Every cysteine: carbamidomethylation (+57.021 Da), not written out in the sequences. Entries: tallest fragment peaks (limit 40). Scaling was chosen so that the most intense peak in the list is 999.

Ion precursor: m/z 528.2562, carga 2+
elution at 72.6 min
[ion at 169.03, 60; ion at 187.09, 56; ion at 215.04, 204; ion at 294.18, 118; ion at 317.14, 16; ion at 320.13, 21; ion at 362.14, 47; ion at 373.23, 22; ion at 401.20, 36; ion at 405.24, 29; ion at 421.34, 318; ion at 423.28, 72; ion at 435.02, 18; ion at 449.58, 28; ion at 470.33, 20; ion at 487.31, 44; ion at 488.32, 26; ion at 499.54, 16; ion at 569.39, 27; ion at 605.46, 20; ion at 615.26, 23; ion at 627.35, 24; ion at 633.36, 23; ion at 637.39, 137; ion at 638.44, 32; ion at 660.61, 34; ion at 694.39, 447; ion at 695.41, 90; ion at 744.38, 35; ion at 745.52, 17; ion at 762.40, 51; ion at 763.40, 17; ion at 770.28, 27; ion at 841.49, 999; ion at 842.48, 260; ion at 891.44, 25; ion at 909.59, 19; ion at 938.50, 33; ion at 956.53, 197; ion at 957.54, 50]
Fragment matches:
y2 +FK	294.18
y3 +E	423.28
y5 +DV	637.39
y6 +G	694.39
y7 +F	841.49
y7^2	421.34
y8 +D	956.53
b2 +VD	215.04
b3 +F	362.14
b6 +GDV	633.36
b7 +E	762.40
y3-H2O	405.24
y8-H2O	938.50
b4-H2O	401.20
b6-H2O	615.26
b7-H2O	744.38
b8-H2O	891.44
a2	187.09
y5 iso1	638.44
y6 iso1	695.41
b7-H2O iso1	745.52
b7 iso1	763.40
y7 iso1	842.48
y8 iso1	957.54
Peptide: VDFGDVEFK, probability 0.99
Theoretical neutral mass: 1054.4971 Da
Error: +0.7 ppm
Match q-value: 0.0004
Species: Mesomycoplasma hyopneumoniae
Measured neutral mass: 1054.498 Da

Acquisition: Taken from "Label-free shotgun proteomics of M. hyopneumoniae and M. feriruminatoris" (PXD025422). Species listed for the study: Mesomycoplasma hyopneumoniae 232 and Mycoplasma feriruminatoris. Experimental condition: strain: 232; material: cells; medium: Hayflick medium without glucose with 0.5% sodium pyruvate; time: 48 h growth. Digestion of the proteins employed trypsin. The instrument was LTQ Orbitrap Velos, and the fragmentation method was CID. Fragment masses are of low resolution, good to about 0.5 m/z.